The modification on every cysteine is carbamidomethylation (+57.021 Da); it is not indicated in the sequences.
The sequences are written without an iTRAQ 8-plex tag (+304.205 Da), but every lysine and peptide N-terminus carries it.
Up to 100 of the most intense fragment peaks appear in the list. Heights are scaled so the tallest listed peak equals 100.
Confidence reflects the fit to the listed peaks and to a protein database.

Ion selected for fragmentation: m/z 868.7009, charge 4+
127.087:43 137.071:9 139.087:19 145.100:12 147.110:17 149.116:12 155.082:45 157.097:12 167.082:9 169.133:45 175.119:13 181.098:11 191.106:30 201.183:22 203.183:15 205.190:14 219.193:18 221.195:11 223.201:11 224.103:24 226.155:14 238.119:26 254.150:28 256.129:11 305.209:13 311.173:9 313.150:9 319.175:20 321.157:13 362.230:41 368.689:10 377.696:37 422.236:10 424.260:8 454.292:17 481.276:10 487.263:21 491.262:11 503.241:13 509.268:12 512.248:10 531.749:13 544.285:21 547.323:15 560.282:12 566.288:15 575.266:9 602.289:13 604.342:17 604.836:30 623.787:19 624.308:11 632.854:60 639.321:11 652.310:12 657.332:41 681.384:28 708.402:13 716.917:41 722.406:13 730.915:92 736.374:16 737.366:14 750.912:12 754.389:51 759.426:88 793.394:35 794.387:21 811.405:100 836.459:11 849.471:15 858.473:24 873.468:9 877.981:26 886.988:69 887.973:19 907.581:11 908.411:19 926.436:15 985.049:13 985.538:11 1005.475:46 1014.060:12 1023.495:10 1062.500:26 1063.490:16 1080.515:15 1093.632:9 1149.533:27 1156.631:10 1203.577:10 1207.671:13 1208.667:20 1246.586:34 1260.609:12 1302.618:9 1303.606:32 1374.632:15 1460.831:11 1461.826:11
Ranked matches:
#1 GP[+15.9949]KGENGPVGPTGPVGAAGPSGPNGPPGPAGSR (0.90)
Elemental formula: C135[13C]14H239N45[15N]2O48
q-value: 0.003
Measured neutral mass: 3470.774 Da
Ions assigned: y1 = 175.119 | y3 = 319.175 | y5 = 487.263 | y6 = 544.285 | y14^2 = 624.308 | b1 = 362.230 | b3 = 907.581 | b3^2 = 454.292 | b5 = 1093.632 | b5^2 = 547.323 | b6 = 1207.671 | b6^2 = 604.342 | b7^2 = 632.854 | b8^2 = 681.384 | b9 = 1460.831 | b9^2 = 730.915 | b10^2 = 759.426 | b12^2 = 858.473 | b13^2 = 886.988 | b15^2 = 985.049 | y19-NH3^2 = 793.394 | b9-NH3^2 = 722.406 | b10-NH3^2 = 750.912 | b12-H2O^2 = 849.471 | b13-H2O^2 = 877.981 | internal GPT-H2O = 238.119 | internal GPV = 254.150 | internal GPT = 256.129 | internal GPVG = 311.173 | internal GPTG = 313.150 | internal PVGPTG = 509.268 | intact tag = 305.209 | b9 M+1 = 1461.826

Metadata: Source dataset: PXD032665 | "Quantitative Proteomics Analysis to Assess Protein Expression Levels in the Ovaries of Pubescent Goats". The origin of the sample is Capra hircus. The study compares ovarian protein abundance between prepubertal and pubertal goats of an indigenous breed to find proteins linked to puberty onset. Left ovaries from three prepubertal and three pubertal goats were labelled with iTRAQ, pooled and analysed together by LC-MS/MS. Recorded for this sample: strain: Anhui white goat; material: ovary; itraq mix: prepubertal and pubertal ovaries. The proteins were cleaved with trypsin. MS instrument: Q Exactive HF.